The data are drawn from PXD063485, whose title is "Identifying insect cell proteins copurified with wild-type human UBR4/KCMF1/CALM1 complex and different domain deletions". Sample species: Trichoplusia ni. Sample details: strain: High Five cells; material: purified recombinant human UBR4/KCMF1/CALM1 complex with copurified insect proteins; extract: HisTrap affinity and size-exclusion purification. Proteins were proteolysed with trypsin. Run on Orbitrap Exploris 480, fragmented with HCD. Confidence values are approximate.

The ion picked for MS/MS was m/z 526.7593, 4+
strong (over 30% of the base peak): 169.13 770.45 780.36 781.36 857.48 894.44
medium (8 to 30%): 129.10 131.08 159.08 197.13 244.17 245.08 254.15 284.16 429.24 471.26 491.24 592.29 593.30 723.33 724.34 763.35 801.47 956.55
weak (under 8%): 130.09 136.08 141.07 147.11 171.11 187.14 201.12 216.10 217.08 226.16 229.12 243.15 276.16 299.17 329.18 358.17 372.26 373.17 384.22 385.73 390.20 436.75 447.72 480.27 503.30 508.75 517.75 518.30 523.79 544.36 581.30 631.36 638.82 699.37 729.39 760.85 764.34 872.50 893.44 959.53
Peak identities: y1-H2O (129.10), y1-NH3 (130.09), y1 (147.11), y2-H2O (226.16), b2 (243.15), y2 (244.17), b5-NH3++ (284.16), b3 (358.17), y3 (372.26), y8++ (436.75), b4 (471.26), y9++ (480.27), y4 (503.30), y10++ (523.79), y11++ (581.30), y5 (631.36), y12++ (638.82), b6 (699.37), y14++ (760.85), y7 (801.47), y8 (872.50), y9 (959.53)
Assignment: NKDIIDEDDSSAGLQMKPK, confident
Mods: none
Calculated mass: 2103.0154 Da
Bonds covered: 16 of 18
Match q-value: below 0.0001
Protein: Chromodomain-helicase-DNA-binding protein Mi-2 homolog isoform X1 (LOC113504594, A0A7E5WPT3)
Location: 685-703
Taxon: Trichoplusia ni
Precursor neutral mass: 2103.008 Da